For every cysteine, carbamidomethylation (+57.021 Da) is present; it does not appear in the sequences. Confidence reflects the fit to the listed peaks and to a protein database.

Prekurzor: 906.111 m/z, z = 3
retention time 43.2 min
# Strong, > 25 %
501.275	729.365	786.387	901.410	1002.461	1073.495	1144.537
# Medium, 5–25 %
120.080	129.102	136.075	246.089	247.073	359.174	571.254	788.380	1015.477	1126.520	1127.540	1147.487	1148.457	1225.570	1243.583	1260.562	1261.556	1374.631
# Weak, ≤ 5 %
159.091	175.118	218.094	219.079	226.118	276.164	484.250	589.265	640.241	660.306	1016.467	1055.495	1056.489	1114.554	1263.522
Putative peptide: N[Deamidated]MITGAAQMDGGILVVAATDGPMPQTR
Reliability: tentative
Fragment assignments: [(175.12, "y1"), (219.08, "a2"), (226.12, "int PQ"), (247.07, "b2"), (276.16, "y2"), (484.25, "y4-17"), (501.28, "y4"), (571.25, "b6-18"), (589.27, "b6"), (660.31, "b7"), (729.37, "y6"), (786.39, "y7"), (901.41, "y8"), (1002.46, "y9"), (1055.50, "y10-18"), (1056.49, "y10-18 isotope"), (1073.50, "y10"), (1126.52, "y11-18"), (1144.54, "y11"), (1148.46, "b12"), (1261.56, "b13"), (1374.63, "b14")]

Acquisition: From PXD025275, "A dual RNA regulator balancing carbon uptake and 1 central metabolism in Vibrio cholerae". Species: Vibrio cholerae O1 biovar El Tor str. N16961. Anti-FLAG co-immunoprecipitation from mid-log LB cultures; SP3 cleanup, reduction, alkylation, trypsin digestion; nanoLC on Acclaim PepMap C18 (50 cm) coupled to Q Exactive Plus; Proteome Discoverer SequestHT search. The sample: material: cell lysate immunoprecipitate; genotype: wild type with SPA-tagged vcdP over-expression plasmid; treatment: anti-FLAG pull-down; medium: LB; time: mid-log phase. Protein cleavage by trypsin. Instrument and fragmentation method: Q Exactive Plus, HCD.